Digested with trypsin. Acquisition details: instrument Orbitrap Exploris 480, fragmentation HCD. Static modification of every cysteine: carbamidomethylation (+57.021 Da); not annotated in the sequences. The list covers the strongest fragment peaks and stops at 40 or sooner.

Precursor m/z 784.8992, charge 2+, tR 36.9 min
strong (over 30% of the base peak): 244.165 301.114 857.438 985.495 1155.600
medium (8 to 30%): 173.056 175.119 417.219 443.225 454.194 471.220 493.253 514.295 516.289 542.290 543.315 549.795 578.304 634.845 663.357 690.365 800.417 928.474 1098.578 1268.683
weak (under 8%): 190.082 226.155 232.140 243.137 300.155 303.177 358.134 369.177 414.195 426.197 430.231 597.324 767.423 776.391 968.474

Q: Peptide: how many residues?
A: A total of 16 residues.

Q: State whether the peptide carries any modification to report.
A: No modification to report.

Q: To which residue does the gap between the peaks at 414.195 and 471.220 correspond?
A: Peak-to-peak difference 57.025; matches glycine (G), residue mass 57.021.

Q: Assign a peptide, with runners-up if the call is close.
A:
1. GDQLGIGAGHFVNAGR 0.99

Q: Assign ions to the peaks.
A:
y10 985.50
y12 1155.60
b3 301.11
y8 857.44
a5 443.23
y6 663.36
y11 1098.58
y9 928.47
y12(2+) 578.30
b2 173.06
y4 417.22
b5 471.22
y7 800.42
y10(2+) 493.25
y13 1268.68
y5 516.29
y14-NH3(2+) 690.37
y13(2+) 634.85
b5-NH3 454.19
y1 175.12
y11(2+) 549.80
y3 303.18
y2 232.14
p-NH3(2+) 776.39
b4 414.20
y10-NH3 968.47